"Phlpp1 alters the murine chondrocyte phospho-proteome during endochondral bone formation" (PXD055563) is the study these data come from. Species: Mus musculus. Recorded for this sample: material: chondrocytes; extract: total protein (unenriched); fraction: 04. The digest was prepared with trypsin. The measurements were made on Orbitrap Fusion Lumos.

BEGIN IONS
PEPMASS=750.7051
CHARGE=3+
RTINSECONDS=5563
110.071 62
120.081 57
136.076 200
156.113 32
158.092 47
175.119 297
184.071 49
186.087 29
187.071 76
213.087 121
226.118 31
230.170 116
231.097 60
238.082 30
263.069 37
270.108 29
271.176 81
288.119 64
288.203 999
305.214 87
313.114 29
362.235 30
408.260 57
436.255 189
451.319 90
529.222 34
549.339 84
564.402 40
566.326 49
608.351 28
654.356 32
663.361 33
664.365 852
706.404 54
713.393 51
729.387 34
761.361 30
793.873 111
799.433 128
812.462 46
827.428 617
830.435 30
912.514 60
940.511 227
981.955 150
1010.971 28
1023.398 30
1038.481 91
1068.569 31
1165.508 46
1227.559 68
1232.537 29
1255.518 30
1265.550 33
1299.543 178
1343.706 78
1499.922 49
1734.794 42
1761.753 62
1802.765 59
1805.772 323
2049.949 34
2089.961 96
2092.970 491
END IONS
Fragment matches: 175.12 (y1 +R), 288.20 (y2 +I), 729.39 (y6), 830.44 (y7 +T), 1038.48 (y9 +GE[Cation:Na]), 793.87 (y14^2), 436.26 (b1 +[TMTpro]-M), 549.34 (b2 +L), 664.37 (b3 +D), 827.43 (b4 +Y), 940.51 (b5 +L), 1068.57 (b6 +Q), 158.09 (y1-17), 271.18 (y2-17), 1165.51 (y11-17), 408.26 (a1), 799.43 (a4), 912.51 (a5), 186.09 (int QG), 226.12 (int PQ), 136.08 (imm(Y)), 305.21 (tag ion)
Putative IDs:
1. [TMTpro]-MLDYLQGSGETPQTDIR, carrying a sodium ion in place of a proton (+21.982 Da) at an undetermined site, high, 90%
Species: Mus musculus; Neutral mass: 2249.093 Da